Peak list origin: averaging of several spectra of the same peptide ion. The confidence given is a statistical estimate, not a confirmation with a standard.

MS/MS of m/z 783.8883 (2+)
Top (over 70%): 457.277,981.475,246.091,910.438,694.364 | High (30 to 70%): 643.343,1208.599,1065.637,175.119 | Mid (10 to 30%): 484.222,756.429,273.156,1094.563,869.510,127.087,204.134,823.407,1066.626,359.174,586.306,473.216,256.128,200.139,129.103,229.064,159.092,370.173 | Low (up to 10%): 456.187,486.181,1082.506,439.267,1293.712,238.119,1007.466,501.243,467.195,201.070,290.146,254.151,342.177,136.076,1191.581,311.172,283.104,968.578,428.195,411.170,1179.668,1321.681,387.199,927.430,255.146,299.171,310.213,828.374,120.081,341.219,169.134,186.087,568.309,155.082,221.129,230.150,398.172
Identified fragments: y1 +R (175.119), y2 +D (290.146), y4 +GH (484.222), y6 +PI (694.364), y7 +E (823.407), y8 +S (910.438), y9 +A (981.475), y10 +L (1094.563), y11 +N (1208.599), y12 +I (1321.681), b2 +MN (246.091), b3 +I (359.174), b4 +N (473.216), b5 +L (586.306), y4-NH3 (467.195), y11-NH3 (1191.581), b2-NH3 (229.064), b4-NH3 (456.187), int. NLA (299.171), int. INL (341.219), int. NIN (342.177)
Best hit: MNINLASEPIGHDR
Probability correct: 99%
Alternative assignments: n/a
Formula: C65H107N21O22S
Share of listed intensity explained: 50%
Backbone bonds with an ion: 10 of 13
Source protein: Aconitate hydratase A (acnA, P25516)
Order not fixed by the main ion series: M1-N2, P9-I10, G11-H12

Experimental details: The biological material was derived from Escherichia coli. Fragmented using HCD.